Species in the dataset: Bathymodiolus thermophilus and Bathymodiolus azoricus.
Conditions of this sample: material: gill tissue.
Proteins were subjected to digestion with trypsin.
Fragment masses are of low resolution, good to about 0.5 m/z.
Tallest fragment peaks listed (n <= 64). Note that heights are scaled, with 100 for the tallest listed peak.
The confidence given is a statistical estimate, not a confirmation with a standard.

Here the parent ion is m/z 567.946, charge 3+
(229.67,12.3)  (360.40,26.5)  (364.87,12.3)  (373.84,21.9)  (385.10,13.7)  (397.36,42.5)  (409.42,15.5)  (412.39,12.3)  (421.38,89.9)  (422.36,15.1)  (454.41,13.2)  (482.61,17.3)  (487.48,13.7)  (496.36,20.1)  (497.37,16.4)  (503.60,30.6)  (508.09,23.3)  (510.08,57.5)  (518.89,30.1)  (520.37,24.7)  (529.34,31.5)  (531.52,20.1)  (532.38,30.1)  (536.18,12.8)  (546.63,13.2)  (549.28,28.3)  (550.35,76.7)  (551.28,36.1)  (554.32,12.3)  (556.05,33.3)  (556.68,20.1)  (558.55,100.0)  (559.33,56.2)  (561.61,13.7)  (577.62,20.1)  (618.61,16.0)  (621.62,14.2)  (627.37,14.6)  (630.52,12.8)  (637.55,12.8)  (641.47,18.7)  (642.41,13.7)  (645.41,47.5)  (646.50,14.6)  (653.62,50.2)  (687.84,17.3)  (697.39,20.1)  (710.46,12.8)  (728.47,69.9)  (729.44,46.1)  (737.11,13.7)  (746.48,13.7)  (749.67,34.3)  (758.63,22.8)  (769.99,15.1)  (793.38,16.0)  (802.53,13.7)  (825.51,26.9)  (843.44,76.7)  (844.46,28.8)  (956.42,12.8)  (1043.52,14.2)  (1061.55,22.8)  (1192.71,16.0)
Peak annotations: 364.87 [b7-H2O++ or y6++] | 373.84 [b7++] | 397.36 [y3] | 421.38 [b8-H2O++] | 529.34 [y9++] | 531.52 [b10++] | 532.38 [b5] | 627.37 [b6-H2O] | 641.47 [y5] | 645.41 [b6] | 646.50 [b6 isotope] | 653.62 [b12++] | 710.46 [y6-H2O] | 728.47 [y6] | 746.48 [b7] | 758.63 [y13++] | 843.44 [y7] | 844.46 [y7 isotope] | 956.42 [y8] | 1061.55 [b10] | 1192.71 [b11]
Peptide call: VSDTEITLDSMLSYK
Reliability: 0.99
Elemental formula: C73H120N16O28S
Backbone bonds with an ion: 9 of 14
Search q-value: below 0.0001
Observed mass: 1700.816 Da
Residues the ladder does not order: V1-S2, D3-E5, S13-K15